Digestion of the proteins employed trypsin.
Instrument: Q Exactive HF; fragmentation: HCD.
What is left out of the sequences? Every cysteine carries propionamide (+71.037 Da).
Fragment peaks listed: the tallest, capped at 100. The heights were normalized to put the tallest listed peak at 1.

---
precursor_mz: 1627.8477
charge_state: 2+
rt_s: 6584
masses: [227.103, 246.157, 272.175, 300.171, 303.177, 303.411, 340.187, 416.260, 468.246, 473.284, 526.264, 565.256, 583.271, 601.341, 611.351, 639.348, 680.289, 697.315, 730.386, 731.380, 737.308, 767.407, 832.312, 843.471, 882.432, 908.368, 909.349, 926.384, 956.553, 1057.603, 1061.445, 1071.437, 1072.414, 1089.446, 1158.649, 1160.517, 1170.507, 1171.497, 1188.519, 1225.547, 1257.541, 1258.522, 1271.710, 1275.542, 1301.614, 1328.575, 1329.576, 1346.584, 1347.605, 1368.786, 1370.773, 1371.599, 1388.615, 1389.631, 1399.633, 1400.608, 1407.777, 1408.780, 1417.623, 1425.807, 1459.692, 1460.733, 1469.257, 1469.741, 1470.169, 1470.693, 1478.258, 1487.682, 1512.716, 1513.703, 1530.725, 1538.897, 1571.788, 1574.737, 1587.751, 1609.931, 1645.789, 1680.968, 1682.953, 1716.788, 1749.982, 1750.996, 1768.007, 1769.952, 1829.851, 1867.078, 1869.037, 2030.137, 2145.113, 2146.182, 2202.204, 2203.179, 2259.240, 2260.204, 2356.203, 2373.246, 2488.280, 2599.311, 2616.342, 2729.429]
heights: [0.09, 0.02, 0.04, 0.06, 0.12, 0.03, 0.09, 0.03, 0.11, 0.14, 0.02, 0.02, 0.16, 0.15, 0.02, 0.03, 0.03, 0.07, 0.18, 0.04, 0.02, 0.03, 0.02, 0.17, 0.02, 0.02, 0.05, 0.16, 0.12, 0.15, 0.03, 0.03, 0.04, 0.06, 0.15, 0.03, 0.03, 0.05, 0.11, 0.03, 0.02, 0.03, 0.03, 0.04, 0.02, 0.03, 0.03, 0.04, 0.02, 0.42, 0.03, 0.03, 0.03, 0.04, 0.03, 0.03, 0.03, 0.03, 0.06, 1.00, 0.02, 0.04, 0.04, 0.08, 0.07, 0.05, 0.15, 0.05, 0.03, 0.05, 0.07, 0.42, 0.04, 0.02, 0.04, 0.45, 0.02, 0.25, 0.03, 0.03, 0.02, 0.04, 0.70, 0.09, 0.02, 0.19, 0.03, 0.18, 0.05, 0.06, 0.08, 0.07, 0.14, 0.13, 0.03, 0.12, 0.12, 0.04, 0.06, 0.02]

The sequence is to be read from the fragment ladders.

The 2+ precursor at m/z 1627.8477 corresponds to a neutral mass of 3253.681 Da.

Series: y; read from: C-terminus; start: water plus a proton (19.018):
y2 246.157: +227.139 = possibly A + R, or L/I + N, or Q + V
y3 303.177: +57.020 = G
y4 416.260: +113.083 = L/I
y5 473.284: +57.024 = G
y6 601.341: +128.057 = Q
y7 730.386: +129.045 = E
y8 843.471: +113.085 = L/I
y9 956.553: +113.082 = L/I
y10 1057.603: +101.050 = T
y11 1158.649: +101.046 = T
y13 1368.786: +210.137 = possibly L/I + P
y14 1425.807: +57.021 = G
y15 1538.897: +113.090 = L/I
y16 1609.931: +71.034 = A
y17 1680.968: +71.037 = A
y18 1768.007: +87.039 = S
y19 1867.078: +99.071 = V
y20 2030.137: +163.059 = Y
y22 2202.204: +172.067 = possibly A + T, or D + G
y(n) 2488.280: +286.076 = a gap of unknown composition
y(n) 2616.342: +128.062 = Q
y(n) 2729.429: +113.087 = L/I
MH+ exceeds the last y ion by 525.26, corresponding to a gap of unknown composition

Take a proton (1.007) as the start and read the b series from the N-terminus:
b2 300.171: +299.164 = possibly L/I + W
b4 526.264: +226.093 = possibly E + P
b5 639.348: +113.084 = L/I
b6 767.407: +128.059 = Q
b7 882.432: +115.025 = D
b(n) 1225.547: +343.115 = a gap of unknown composition
b(n) 1388.615: +163.068 = Y
b(n) 1487.682: +99.067 = V
b(n) 1716.788: +229.106 = possibly Q + T

The complement of y 2202.204 lies 171.06 from b 882.432: possibly G + N

These singly charged ions give only part of the sequence: <299.164><226.093>LQD<171.06><172.067>YVSAALG<210.137>TTLLEQGLG<227.139>. L is written for L/I.

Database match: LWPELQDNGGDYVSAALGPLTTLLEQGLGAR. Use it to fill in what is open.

299.164 Da is LW, whose residues add up to 299.163.
226.093 Da is PE, whose residues add up to 226.095.
171.06 Da is NG, whose residues add up to 171.064.
172.067 Da is GD, whose residues add up to 172.048.
210.137 Da is PL, whose residues add up to 210.137.
227.139 Da is AR, whose residues add up to 227.138.
Whole peptide: calculated 3253.662 Da, measured 3253.681.

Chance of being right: 0.99
Peak assignments:
  246.157 y2+
  303.177 y3+
  416.260 y4+
  473.284 y5+
  601.341 y6+
  730.386 y7+
  843.471 y8+
  956.553 y9+
  1057.603 y10+
  1158.649 y11+
  1368.786 y13+
  1425.807 y14+
  1538.897 y15+
  1609.931 y16+
  1680.968 y17+
  1768.007 y18+
  1867.078 y19+
  2030.137 y20+
  2202.204 y22+
  2373.246 y24+
  2488.280 y25+
  2616.342 y26+
  2729.429 y27+
  1478.258 y29++
  300.171 b2+
  526.264 b4+
  639.348 b5+
  767.407 b6+
  882.432 b7+
  1225.547 b11+
  1388.615 b12+
  1487.682 b13+
  1574.737 b14+
  1716.788 b16+
  1829.851 b17+
  1407.777 y14-H2O+
  1408.780 y14-NH3+
  1749.982 y18-H2O+
  1750.996 y18-NH3+
  2356.203 y24-NH3+
  2599.311 y26-NH3+
  1469.257 y29-H2O++
  1469.741 y29-NH3++
  1371.599 b12-NH3+
  272.175 a2+
  1459.692 a13+
  227.103 internal-PE
  340.187 internal-PEL
  468.246 internal-PELQ
  583.271 internal-PELQD
  697.315 internal-PELQDN